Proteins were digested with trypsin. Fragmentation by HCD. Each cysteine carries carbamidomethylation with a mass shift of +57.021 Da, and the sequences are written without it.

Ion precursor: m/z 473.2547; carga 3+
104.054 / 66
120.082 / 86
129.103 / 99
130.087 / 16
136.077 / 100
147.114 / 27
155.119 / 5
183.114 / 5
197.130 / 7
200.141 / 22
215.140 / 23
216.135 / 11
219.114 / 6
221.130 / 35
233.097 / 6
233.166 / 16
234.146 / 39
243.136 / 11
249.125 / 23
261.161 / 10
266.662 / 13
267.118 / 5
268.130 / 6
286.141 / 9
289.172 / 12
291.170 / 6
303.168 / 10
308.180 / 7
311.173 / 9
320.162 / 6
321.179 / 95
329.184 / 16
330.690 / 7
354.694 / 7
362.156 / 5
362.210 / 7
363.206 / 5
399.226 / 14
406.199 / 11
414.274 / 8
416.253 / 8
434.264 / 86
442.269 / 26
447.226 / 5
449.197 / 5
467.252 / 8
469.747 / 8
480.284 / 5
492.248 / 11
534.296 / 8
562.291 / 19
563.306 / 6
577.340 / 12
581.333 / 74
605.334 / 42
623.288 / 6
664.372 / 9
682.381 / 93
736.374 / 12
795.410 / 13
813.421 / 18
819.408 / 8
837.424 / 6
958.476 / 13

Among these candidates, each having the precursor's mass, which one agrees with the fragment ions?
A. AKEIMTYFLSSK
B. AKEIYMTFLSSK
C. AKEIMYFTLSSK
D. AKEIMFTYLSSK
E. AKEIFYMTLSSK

B (AKEIYMTFLSSK).

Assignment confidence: confident
Matched peaks: 104.05 immonium M, 120.08 immonium F, 129.10 y1-H2O+, 130.09 y1-NH3+, 136.08 immonium Y, 147.11 y1+, 183.11 b2-NH3+, 200.14 b2+, 215.14 EI-CO internal, 216.14 y2-H2O+, 221.13 TF-CO internal, 233.10 MT internal, 233.17 FL-CO internal, 234.15 y2+, 243.14 EI internal, 249.13 TF internal, 261.16 FL internal, 291.17 y5++, 303.17 b5++, 311.17 b3-H2O+, 321.18 y3+, 329.18 b3+, 362.21 TFL internal, 406.20 EIY internal, 414.27 a4+, 416.25 y4-H2O+, 434.26 y4+, 442.27 b4+, 467.25 precursor-H2O+++, 534.30 KEIY internal, 577.34 a5+, 581.33 y5+, 605.33 b5+, 664.37 y6-H2O+, 682.38 y6+, 736.37 b6+, 795.41 y7-H2O+, 813.42 y7+, 819.41 b7-H2O+, 837.42 b7+, 958.48 y8-H2O+